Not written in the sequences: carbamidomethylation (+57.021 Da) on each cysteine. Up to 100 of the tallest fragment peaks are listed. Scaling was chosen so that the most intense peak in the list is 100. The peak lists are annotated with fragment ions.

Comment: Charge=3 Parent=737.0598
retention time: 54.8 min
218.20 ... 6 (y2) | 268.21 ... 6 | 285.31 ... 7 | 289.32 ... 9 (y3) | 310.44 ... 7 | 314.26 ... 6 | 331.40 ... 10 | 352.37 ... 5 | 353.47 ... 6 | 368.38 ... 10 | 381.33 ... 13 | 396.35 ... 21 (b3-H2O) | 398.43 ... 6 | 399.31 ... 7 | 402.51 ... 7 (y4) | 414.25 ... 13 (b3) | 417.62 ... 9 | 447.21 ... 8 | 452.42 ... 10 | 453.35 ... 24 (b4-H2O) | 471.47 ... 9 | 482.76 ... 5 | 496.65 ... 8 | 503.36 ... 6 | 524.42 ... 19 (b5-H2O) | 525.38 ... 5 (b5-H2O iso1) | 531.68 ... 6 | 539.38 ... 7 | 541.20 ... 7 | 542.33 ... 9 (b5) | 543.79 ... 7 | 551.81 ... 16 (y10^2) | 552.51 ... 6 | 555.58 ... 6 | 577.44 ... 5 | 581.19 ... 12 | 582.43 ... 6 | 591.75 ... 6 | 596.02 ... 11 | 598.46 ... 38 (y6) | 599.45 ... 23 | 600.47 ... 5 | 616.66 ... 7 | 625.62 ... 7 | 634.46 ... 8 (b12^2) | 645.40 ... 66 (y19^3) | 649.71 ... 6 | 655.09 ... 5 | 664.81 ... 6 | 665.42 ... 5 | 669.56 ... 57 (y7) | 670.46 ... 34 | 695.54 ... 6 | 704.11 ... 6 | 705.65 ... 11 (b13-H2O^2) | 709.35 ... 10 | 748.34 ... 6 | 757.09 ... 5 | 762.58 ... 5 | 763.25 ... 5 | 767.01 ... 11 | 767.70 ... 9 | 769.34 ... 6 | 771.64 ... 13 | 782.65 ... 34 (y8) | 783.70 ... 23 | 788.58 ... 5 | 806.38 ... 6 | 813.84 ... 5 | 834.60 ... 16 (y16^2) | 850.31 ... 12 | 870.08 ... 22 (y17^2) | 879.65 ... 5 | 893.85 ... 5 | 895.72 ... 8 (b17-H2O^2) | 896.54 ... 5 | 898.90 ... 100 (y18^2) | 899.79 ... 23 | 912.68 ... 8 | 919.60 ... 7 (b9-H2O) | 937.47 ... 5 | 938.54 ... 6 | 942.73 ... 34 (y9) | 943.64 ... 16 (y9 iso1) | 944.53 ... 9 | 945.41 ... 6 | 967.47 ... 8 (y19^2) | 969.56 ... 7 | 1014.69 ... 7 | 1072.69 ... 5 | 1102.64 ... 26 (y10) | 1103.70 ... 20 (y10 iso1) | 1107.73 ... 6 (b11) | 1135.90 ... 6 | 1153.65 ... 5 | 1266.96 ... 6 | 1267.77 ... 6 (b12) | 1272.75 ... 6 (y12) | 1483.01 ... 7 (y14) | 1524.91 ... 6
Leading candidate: EFHGAGKPIGLCCIAPVLAAK
Est. probability: 99%
PTMs: only the fixed ones
Elemental formula: C99H161N27O26S2
Calculated monoisotopic mass: 2208.1548 Da
Error: +1.3 ppm
Share of listed intensity explained: 53%
Bond coverage: 14 of 20
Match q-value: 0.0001

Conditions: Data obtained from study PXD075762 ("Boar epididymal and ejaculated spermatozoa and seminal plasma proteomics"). The sample material stems from Sus scrofa domesticus. SDS protein extraction, SDS-PAGE (4-20%) cut into 20 bands, in-gel digestion, C18 zip-tip cleanup; nanoLC (PepMap C18 50 cm, 90 min gradient) on LTQ Orbitrap Velos, positive DDA top-20 CID. Sample conditions: strain: Pietrain; material: epididymal spermatozoa; health: mature fertile; fraction: gel band 14; extract: SDS extraction, SDS-PAGE in-gel tryptic digest. The proteins underwent trypsin digestion. The fragmentation method was CID, and the measurements were made on LTQ Orbitrap Velos. Low-resolution MS/MS; allow 0.5 m/z on fragment masses.